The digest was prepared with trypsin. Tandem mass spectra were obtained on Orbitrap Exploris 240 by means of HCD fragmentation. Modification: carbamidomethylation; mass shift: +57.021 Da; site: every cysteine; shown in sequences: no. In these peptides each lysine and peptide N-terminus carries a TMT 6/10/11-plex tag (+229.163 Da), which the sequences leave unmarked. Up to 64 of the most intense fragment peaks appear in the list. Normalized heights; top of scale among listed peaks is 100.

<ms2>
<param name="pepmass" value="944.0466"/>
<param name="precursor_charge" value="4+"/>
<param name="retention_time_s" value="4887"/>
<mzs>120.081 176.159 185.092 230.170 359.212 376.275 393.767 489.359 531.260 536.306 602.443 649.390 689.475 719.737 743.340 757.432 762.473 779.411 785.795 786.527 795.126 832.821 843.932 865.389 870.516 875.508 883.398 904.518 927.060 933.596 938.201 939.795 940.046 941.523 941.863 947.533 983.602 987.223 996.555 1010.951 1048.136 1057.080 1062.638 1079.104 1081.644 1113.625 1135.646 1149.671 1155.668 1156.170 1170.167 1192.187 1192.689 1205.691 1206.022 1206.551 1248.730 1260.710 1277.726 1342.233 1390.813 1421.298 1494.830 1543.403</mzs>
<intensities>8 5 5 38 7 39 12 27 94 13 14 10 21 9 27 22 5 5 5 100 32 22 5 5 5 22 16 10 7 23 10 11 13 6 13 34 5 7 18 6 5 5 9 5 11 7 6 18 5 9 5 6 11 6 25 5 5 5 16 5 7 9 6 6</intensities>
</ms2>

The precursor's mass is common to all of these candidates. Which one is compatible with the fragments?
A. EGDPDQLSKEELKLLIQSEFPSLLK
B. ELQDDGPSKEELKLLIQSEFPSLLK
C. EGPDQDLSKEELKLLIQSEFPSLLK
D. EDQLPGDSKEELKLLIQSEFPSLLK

EGDPDQLSKEELKLLIQSEFPSLLK, option A. Number of matched b and y ions: 30 for A, 26 for B, 26 for C and 26 for D.

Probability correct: 99%
Peak assignments: 376.275 is y1 | 489.359 is y2 | 602.443 is y3 | 689.475 is y4 | 786.527 is y5 | 393.767 is y5²⁺ | 933.596 is y6 | 1062.638 is y7 | 1149.671 is y8 | 1277.726 is y9 | 1390.813 is y10 | 1010.951 is y20³⁺ | 1081.644 is y22³⁺ | 359.212 is b1 | 531.260 is b3 | 743.340 is b5 | 779.411 is b10²⁺ | 843.932 is b11²⁺ | 1079.104 is b13²⁺ | 719.737 is b13³⁺ | 1135.646 is b14²⁺ | 757.432 is b14³⁺ | 1192.187 is b15²⁺ | 795.126 is b15³⁺ | 1248.730 is b16²⁺ | 832.821 is b16³⁺ | 875.508 is b17³⁺ | 904.518 is b18³⁺ | 947.533 is b19³⁺ | 996.555 is b20³⁺ | 1260.710 is y9-NH3 | 939.795 is parent-NH3⁴⁺ | 185.092 is int PS | 120.081 is imm(F) | 230.170 is tag ion | 940.046 is parent-NH3⁴⁺ M+1 | 1192.689 is b15²⁺ M+1